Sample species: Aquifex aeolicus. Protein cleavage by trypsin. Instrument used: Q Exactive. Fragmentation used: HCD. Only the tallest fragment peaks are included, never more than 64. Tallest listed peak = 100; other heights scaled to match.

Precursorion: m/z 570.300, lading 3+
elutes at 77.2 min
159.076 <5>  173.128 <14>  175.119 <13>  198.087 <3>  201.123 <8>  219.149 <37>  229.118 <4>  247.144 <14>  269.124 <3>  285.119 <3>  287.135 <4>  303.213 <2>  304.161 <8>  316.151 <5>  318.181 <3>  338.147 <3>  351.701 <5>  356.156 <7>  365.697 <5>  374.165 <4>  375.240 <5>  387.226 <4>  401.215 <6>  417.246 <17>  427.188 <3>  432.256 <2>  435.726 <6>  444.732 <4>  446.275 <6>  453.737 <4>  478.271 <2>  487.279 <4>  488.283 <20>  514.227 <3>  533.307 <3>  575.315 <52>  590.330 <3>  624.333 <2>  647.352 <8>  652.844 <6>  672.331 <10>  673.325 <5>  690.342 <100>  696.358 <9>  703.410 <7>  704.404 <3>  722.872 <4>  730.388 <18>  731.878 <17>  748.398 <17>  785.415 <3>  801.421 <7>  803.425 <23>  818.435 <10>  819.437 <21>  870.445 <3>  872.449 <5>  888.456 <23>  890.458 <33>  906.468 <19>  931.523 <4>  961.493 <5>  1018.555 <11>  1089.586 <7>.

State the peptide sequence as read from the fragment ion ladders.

Converting the precursor at m/z 570.300 (3+) to neutral mass gives 1707.878 Da.

Reading from the C-terminal end, the y series starts at water plus a proton (19.018):
y1 175.119: +156.101 = R
y2 304.161: +129.042 = E
y3 417.246: +113.085 = L/I
y4 488.283: +71.037 = A
y5 575.315: +87.032 = S
y6 690.342: +115.027 = D
y7 803.425: +113.083 = L/I
y8 890.458: +87.033 = S
y9 961.493: +71.035 = A
What remains between the final y ion and the whole peptide (MH+)? 747.39 = a stretch that the mass alone does not identify

b ions: N-terminus first, starting mass one proton (1.007):
b(n) 375.240: +374.233 = a stretch that the mass alone does not identify
b(n) 446.275: +71.035 = A
b(n) 533.307: +87.032 = S
b(n) 590.330: +57.023 = G
b(n) 647.352: +57.022 = G
b(n) 748.398: +101.046 = T
b(n) 819.437: +71.039 = A
b(n) 906.468: +87.031 = S

That gives [gap 374.233]ASGGTASLDSALER; these steps do not settle the rest. L stands for leucine or isoleucine, which have the same mass.

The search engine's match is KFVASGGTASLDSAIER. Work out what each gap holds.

374.233 = KFV (calculated 374.232)
Whole peptide: calculated 1707.879 Da, measured 1707.878.

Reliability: firm, 99%
Fragment ions: 159.076 [int. AS] | 173.128 [int. SL-28] | 175.119 [y1] | 201.123 [int. SL] | 219.149 [int. FV-28] | 229.118 [int. LD] | 247.144 [int. FV] | 287.135 [y2-17] | 304.161 [y2] | 316.151 [int. SLD] | 318.181 [int. FVA] | 365.697 [b8-18(2+)] | 375.240 [b3] | 401.215 [b9-18(2+)] | 417.246 [y3] | 444.732 [b10-18(2+)] | 446.275 [b4] | 453.737 [b10(2+)] | 488.283 [y4] | 533.307 [b5] | 575.315 [y5] | 590.330 [b6] | 647.352 [b7] | 672.331 [y6-18] | 690.342 [y6] | 730.388 [b8-18] | 748.398 [b8] | 785.415 [y7-18] | 801.421 [b9-18] | 803.425 [y7] | 819.437 [b9] | 872.449 [y8-18] | 888.456 [b10-18] | 890.458 [y8] | 906.468 [b10] | 961.493 [y9]